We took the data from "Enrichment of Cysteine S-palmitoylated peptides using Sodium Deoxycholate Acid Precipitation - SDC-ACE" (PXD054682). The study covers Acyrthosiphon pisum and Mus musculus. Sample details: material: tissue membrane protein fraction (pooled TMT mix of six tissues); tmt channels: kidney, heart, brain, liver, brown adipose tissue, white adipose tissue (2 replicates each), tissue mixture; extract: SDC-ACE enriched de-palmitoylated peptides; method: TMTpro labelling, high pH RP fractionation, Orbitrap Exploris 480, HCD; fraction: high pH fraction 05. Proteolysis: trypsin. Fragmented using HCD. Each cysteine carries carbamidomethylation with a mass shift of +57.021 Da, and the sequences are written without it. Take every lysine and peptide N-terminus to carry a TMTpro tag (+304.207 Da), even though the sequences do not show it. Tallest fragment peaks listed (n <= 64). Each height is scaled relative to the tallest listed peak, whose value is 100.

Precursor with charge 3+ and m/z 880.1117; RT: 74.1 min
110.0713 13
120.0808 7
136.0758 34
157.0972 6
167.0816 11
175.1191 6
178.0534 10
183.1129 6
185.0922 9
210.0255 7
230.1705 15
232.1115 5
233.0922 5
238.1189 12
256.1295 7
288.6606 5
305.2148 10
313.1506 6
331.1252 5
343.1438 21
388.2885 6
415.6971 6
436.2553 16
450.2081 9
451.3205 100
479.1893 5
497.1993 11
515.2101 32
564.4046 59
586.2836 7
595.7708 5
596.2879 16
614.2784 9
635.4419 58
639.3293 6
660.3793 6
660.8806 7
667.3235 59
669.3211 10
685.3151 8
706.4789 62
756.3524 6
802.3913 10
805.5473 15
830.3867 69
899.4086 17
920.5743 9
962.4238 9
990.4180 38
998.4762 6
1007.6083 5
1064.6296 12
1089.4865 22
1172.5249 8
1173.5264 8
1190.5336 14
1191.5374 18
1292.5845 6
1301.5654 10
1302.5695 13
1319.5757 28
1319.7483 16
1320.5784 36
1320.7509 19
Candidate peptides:
1. MCAYCVTEPSAGSDVAAIK | very high
Mods: only the fixed ones
Theoretical neutral mass: 2637.3098 Da
Precursor error: +1.3 ppm
Share of listed intensity explained: 81%
Backbone bonds with an ion: 16 of 18
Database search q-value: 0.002
Protein: Medium-chain specific acyl-CoA dehydrogenase, mitochondrial (Acadm, P45952)
Taxon: Mus musculus
Peptide ends: one end was not made by the enzyme
Order taken from the database: P9-A11
Peaks accounted for: 136.0758 (Y immonium); 157.0972 (int. PS-CO); 167.0816 (int. PS-H2O); 185.0922 (int. PS); 238.1189 (int. PSA-H2O); 256.1295 (int. PSA); 305.2148 (intact tag); 313.1506 (int. PSAG); 331.1252 (int. AGSD); 436.2553 (b1+); 451.3205 (y1+); 515.2101 (int. PSAGSD); 564.4046 (y2+); 596.2879 (b2+); 635.4419 (y3+); 639.3293 (a3+); 660.3793 (y11++); 660.8806 (y11++ isotope); 667.3235 (b3+); 706.4789 (y4+); 802.3913 (a4+); 805.5473 (y5+); 830.3867 (b4+); 920.5743 (y6+); 962.4238 (a5+); 990.4180 (b5+); 1007.6083 (y7+); 1064.6296 (y8+); 1089.4865 (b6+); 1172.5249 (b7-H2O+); 1173.5264 (b7-H2O+ isotope); 1190.5336 (b7+); 1191.5374 (b7+ isotope); 1301.5654 (b8-H2O+); 1302.5695 (b8-H2O+ isotope); 1319.5757 (b8+); 1319.7483 (y11+); 1320.5784 (b8+ isotope); 1320.7509 (y11+ isotope)